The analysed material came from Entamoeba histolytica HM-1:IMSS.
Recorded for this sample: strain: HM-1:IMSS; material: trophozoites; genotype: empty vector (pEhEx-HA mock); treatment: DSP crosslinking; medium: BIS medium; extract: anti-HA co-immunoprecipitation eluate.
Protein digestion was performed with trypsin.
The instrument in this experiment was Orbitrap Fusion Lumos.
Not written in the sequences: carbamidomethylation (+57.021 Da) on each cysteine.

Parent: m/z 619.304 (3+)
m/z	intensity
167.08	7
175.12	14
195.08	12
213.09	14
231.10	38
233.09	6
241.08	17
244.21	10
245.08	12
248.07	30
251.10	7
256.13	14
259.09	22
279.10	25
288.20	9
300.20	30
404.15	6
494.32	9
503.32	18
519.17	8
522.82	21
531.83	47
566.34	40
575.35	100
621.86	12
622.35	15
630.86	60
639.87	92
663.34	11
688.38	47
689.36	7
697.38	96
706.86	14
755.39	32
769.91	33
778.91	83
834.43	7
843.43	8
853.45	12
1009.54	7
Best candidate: SCVPSGASTGVHEAVELR (0.90)
Matched intensity: 12%; Backbone bonds with an ion: 8 of 17; Organism: Entamoeba histolytica; Residues the ladder does not order: S1-C2, G6-T9, G10-V11, H12-E16
Annotation:
y15(2+) 755.39
b2 248.07
y1 175.12
y14(2+) 706.86
y7 853.45
y13(2+) 663.34
y2 288.20
y9 1009.54